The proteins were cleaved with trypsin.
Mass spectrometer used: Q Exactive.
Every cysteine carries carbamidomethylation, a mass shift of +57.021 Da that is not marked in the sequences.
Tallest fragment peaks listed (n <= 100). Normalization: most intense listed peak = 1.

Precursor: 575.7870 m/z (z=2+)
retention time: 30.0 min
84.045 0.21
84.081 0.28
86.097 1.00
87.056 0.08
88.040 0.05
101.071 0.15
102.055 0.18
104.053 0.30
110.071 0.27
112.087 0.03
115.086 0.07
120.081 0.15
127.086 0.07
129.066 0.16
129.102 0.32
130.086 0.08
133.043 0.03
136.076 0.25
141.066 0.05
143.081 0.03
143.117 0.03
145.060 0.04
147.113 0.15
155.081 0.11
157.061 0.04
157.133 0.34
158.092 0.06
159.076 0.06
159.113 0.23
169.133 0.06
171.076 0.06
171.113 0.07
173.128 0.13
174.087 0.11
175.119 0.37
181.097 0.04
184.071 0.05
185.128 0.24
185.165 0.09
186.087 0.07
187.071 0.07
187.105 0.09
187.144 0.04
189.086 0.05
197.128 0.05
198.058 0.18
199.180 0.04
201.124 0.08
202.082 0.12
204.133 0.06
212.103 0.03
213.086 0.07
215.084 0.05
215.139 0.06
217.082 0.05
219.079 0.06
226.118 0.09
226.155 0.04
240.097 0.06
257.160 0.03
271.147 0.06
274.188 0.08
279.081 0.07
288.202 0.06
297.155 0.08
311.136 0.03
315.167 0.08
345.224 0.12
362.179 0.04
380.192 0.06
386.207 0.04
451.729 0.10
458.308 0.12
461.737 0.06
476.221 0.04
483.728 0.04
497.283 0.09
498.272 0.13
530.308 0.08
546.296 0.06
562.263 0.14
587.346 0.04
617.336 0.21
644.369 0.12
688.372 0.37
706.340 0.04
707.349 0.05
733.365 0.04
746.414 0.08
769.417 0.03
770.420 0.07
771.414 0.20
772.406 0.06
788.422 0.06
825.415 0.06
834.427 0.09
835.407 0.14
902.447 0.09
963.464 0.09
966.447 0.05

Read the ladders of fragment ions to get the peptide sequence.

Precursor (2+) at m/z 575.7870: neutral mass 1149.559 Da.

For the y series, read from the C-terminus and start from water plus a proton (19.018):
y1 175.119: +156.101 = R
y2 274.188: +99.069 = V
y3 345.224: +71.036 = A
y5 530.308: +185.084 = possibly A + N, or G + Q
y6 617.336: +87.028 = S
y7 688.372: +71.036 = A
y8 835.407: +147.035 = M(+15.99)
y9 966.447: +131.040 = M
From: last y ion; to: whole peptide (MH+); difference: 184.12 = possibly A + L/I

Sequence with mass gaps: (184.12 Da)MM[Oxidation]AS(185.084 Da)AVR.

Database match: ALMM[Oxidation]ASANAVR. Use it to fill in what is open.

The gap of 184.12 is AL, calculated 184.121.
The gap of 185.084 is AN, calculated 185.080.
Total: 1149.563 Da calculated, 1149.559 Da from the precursor.

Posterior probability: 0.99
Ions assigned: 86.097 Imm-L/I; 87.056 Imm-N; 104.053 Imm-M; 112.087 Imm-R-NH3; 157.133 a2; 158.092 y1-NH3; 175.119 y1; 185.128 b2; 257.160 y2-NH3; 274.188 y2; 345.224 y3; 451.729 y9-CH4SO(2+); 483.728 y9(2+); 530.308 y5; 617.336 y6; 688.372 y7; 771.414 y8-CH4SO; 835.407 y8; 902.447 y9-CH4SO; 966.447 y9